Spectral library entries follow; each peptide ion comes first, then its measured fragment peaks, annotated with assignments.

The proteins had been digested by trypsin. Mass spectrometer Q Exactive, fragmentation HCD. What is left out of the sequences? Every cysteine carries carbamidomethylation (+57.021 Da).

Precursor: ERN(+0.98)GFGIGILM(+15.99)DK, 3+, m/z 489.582
102.06 51 a1
104.05 604 imm. M
120.08 325 imm. F
127.09 59
129.10 109 y1-H2O
130.07 156
136.08 296
143.12 293
147.11 85 y1
158.06 34
171.11 102
175.09 596
175.12 199
187.07 36
199.18 58
201.12 44
203.09 378
235.11 135
262.14 82 y2
263.10 50
274.12 35
284.20 46 int(IGI)
286.15 39 b2
288.20 117
304.16 39
315.13 52
317.65 88
345.18 46
374.19 121
401.17 68 b3
409.18 116 y3
424.21 37
430.22 65
448.21 34
457.23 39
458.26 103 y4-CH4SO
462.24 39
465.73 42
472.21 44
480.73 287
522.26 431 y4
524.25 35
527.80 48
547.79 34
595.28 34
605.26 55 b5
628.37 252 y6-CH4SO
634.29 84 a6
635.35 69
644.28 64 b6-H2O
662.29 745 b6
664.31 52
692.37 581 y6
705.34 186
716.37 39
717.37 71
747.38 107 a7
758.37 107
775.37 87 b7
776.38 999
829.41 74
830.39 35
832.39 167 b8
847.41 841
Est. probability: 0.98

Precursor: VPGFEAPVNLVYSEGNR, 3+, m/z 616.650
127.09 145
136.08 182 imm. Y
147.11 58
155.08 183
159.09 184
175.12 92 y1
185.16 309
199.11 45
200.10 63
213.16 112
262.14 55
311.17 70 int(PVN)
313.17 44
322.19 58
341.16 209
346.18 125 y3
349.68 79
421.73 73
426.25 51
454.24 46
456.24 50
475.23 111 y4
478.28 63
502.23 78 int(PGFEA)
512.78 61
534.82 63
535.32 67
540.29 43
545.83 52
562.26 383 y5
564.32 65
598.33 87
601.30 182 b6
632.36 119
634.35 603
636.35 45
668.35 80
677.40 83
689.87 168
698.35 41 b7
698.88 371
708.30 43 y6-NH3
717.46 43
724.41 58
725.32 999 y6
748.44 71
755.42 487
765.38 41
782.39 46
797.42 152 b8
824.39 268 y7
848.46 324
849.48 115
894.43 62 b9-NH3
911.46 542 b9
932.51 42
964.50 49
1003.52 42
1021.53 583
1024.55 176 b10
1031.57 67
1068.64 54
1090.65 57
1134.61 58
Est. probability: 0.99

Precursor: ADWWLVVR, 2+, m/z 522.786
74.71 31
84.05 45
84.08 82
86.10 631 imm. L/I
87.06 40
88.04 59 imm. D
102.06 48
120.08 146
129.10 83
130.07 149
130.09 48
132.08 33
136.08 45
141.07 83
147.11 81
159.08 85 a2
159.09 999 imm. W
170.06 35
173.13 69
175.12 204 y1
183.15 29
185.16 56 int(LV-CO)
187.07 96 b2
187.09 77
187.11 42
197.13 40
201.12 52
207.11 429
213.16 28 int(LV)
214.10 64
215.14 32
226.12 35
233.17 39
235.11 177
243.11 83
257.16 35 y2-NH3
268.17 32
274.12 42 int(DW-CO)
274.19 101 y2
280.17 31
294.18 61
302.11 42 int(DW)
331.18 45
345.17 78
355.14 53 b3-H2O
373.15 124 b3
373.26 260 y3
392.19 32
405.21 32
421.24 60 y6-NH3++
429.75 29 y6++
430.17 30
450.27 32
471.22 45
486.34 672 y4
505.28 28
513.22 49
551.32 80
672.42 613 y5
698.39 178
712.41 66
811.47 200
858.50 172 y6
973.53 31 y7
Est. probability: 0.99